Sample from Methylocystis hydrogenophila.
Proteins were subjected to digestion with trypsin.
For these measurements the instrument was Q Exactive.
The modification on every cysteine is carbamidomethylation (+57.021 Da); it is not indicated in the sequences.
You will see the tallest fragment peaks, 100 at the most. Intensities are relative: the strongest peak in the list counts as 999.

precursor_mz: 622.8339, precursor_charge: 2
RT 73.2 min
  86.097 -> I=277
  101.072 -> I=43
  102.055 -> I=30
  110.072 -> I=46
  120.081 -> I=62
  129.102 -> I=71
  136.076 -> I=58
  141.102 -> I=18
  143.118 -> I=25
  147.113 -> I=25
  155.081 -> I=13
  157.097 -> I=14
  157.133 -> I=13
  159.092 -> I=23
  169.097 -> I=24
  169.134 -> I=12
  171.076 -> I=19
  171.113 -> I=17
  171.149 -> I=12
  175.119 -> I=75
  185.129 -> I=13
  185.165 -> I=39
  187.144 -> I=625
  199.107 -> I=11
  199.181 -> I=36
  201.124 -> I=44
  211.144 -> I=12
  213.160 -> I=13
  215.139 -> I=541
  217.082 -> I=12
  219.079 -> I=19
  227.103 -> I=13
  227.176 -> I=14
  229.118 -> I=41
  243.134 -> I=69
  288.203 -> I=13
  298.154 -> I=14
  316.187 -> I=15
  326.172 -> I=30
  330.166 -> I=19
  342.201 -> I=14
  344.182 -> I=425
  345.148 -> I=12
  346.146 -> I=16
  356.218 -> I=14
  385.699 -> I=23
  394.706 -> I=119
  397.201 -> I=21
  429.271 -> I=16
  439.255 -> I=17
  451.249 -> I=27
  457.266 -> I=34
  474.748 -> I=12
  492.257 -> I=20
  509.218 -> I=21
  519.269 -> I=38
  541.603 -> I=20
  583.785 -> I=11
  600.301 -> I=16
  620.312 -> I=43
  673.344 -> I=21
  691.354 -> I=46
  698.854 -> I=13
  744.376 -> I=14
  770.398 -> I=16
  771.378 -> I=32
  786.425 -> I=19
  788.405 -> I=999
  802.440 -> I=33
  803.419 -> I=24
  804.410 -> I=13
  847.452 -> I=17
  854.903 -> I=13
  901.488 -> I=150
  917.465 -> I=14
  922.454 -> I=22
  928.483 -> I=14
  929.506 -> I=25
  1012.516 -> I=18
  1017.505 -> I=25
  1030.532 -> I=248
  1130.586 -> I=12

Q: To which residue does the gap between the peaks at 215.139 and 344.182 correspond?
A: A difference of 129.043 is observed; it matches glutamate (E), residue mass 129.043.

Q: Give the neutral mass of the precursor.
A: Neutral mass = 2 × (m/z − 1.00728) = 1243.653 Da.

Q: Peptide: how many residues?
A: 11 residues.

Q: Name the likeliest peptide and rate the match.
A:
- TLELPATGWTR, 0.99

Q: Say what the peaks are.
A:
86.097,L/I immonium
102.055,E immonium
141.102,internal PA-CO
159.092,W immonium
169.097,internal PA
175.119,y1+
187.144,a2+
211.144,internal LP
215.139,b2+
243.134,internal LE
316.187,a3+
326.172,b3-H2O+
344.182,b3+
356.218,internal LEL
385.699,y7-H2O++
394.706,y7++
429.271,a4+
439.255,b4-H2O+
451.249,y8++
457.266,b4+
519.269,y4+
620.312,y5+
673.344,y6-H2O+
691.354,y6+
770.398,y7-H2O+
771.378,y7-NH3+
788.405,y7+
901.488,y8+
1012.516,y9-H2O+
1030.532,y9+

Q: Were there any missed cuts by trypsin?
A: No missed sites.

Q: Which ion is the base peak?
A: What appears at m/z 788.405 is y7+, namely the last 7 residues (PATGWTR), charge 1+.

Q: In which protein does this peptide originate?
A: Pseudouridine synthase (LMG27198_00580, A0A9W6GQJ4, Methylocystis echinoides), residues 193 to 203; the same sequence is also encoded elsewhere (other genes: 2).